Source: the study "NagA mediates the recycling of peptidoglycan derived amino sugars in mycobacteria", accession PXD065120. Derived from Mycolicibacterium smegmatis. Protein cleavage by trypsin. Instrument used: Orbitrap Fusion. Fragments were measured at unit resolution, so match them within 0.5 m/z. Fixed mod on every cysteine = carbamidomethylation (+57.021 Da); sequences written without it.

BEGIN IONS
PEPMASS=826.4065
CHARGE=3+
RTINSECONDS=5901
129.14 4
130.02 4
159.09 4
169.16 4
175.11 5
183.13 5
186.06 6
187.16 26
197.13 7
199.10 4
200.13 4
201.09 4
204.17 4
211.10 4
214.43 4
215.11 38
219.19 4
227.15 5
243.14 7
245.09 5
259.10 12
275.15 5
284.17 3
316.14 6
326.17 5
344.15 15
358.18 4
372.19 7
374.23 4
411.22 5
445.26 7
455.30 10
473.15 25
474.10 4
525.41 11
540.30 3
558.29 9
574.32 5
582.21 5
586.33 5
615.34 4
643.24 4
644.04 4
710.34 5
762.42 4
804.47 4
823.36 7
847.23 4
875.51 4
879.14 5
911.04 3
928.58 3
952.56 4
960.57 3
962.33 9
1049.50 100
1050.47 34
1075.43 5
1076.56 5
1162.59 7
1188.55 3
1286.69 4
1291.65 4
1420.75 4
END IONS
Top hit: EIADEVGATLM[Oxidation]VDM[Oxidation]AHFAGLVAGK - 0.90
PTMs: oxidation on M11 and oxidation on M14 | Chemical formula: C107H173N27O36S2 | Theoretical neutral mass: 2476.1978 Da | Matched intensity: 25% | Protein: Serine hydroxymethyltransferase (glyA, A0R2V7) | Organism: Mycolicibacterium smegmatis | Precursor neutral mass: 2476.198 Da | Residues the ladder does not order: E1-I2, A3-E5, G7-A8, T9-H16, A18-L20, G23-K24
Ion assignments: a2 (215.11); y2-NH3 (187.16); y15-H2O 3+ (525.41); b5 (558.29); b2 (243.14); b4-H2O (411.22); y3 (275.15); y16 2+ (847.23); y8 (762.42); y4 (374.23); y2 (204.17); y7 (615.34); y18 2+ (911.04); b5-H2O (540.30); y19 2+ (960.57)